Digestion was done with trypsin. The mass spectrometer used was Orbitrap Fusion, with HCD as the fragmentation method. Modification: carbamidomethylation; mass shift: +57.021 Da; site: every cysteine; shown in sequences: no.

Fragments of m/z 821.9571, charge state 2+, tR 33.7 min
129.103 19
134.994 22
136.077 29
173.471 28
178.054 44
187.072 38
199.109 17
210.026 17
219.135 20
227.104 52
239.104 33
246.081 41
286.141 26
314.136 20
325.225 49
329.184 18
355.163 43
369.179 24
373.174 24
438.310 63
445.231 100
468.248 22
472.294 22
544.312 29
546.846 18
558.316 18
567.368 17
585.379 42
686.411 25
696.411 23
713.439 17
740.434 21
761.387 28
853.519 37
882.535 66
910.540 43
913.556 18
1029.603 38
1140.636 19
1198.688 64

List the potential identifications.
DAVSLQFPVKIPESL
Estimated probability: 0.99

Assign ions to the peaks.
b(2) 187.07 | internal PE-CO 199.11 | y(2) 219.14 | internal PE 227.10 | b(3) 286.14 | internal PES 314.14 | internal PVK 325.23 | internal SLQ 329.18 | b(4)-H2O 355.16 | b(4) 373.17 | internal PVKI 438.31 | y(4) 445.23 | b(5)-H2O 468.25 | internal FPVK 472.29 | y(5) 558.32 | y(6) 686.41 | b(7) 761.39 | y(8) 882.54 | y(9) 1029.60 | y(10)-NH3 1140.64 | b(11) 1198.69

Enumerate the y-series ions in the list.
y2, y4, y5, y6, y8 and y9.

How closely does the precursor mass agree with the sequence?
From the calculated m/z, 821.9562, an error of +1.1 ppm follows.

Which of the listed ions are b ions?
b2, b3, b4, b7 and b11.

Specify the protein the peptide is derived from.
Hypothetical (Diheme) protein (KsCSTR_07910, Q1PZE8, Kuenenia stuttgartiensis), residues 353 to 367 (shared; other genes: 1).